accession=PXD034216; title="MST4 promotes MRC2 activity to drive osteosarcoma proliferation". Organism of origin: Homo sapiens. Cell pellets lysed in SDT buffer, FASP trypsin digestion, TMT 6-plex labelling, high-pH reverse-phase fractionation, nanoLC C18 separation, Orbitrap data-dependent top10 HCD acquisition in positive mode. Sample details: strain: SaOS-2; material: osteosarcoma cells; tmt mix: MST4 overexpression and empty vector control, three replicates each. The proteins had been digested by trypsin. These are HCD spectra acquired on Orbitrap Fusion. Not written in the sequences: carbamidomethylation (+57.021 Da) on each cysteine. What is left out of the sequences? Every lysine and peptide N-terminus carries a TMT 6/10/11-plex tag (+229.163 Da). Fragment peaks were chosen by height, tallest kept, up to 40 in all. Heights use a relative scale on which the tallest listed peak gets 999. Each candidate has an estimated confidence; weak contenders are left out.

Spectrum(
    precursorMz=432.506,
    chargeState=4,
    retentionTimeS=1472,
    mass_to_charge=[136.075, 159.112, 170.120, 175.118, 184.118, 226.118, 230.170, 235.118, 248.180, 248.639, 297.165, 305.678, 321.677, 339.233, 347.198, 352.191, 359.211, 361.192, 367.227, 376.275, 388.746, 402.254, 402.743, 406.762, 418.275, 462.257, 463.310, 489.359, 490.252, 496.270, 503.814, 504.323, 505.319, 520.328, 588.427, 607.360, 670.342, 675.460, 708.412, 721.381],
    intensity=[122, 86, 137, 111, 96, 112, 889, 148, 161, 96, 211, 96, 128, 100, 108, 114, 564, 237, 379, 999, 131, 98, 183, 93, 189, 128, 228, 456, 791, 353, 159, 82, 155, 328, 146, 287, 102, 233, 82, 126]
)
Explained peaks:
y1 +K	376.275
y2 +L	489.359
y3 +V	588.427
y4 +S	675.460
y5²⁺ +H	406.762
y7²⁺ +PP	503.814
b1 +H	367.227
b1²⁺	184.118
b2 +E	496.270
b2²⁺	248.639
b3²⁺ +P	297.165
b4 +Q	721.381
b4²⁺	361.192
y9-H2O²⁺	607.360
b4-H2O²⁺	352.191
a1	339.233
internal PQ	226.118
internal PH	235.118
tag ion	230.170
Sequences that fit:
- HEPQPPHSVLK	99%
Modified residues: only the fixed ones
Elemental formula: C73[13C]8H129N19[15N]2O20
Theoretical neutral mass: 1725.9932 Da
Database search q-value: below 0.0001
Protein's organism: Homo sapiens
Neutral mass: 1725.995 Da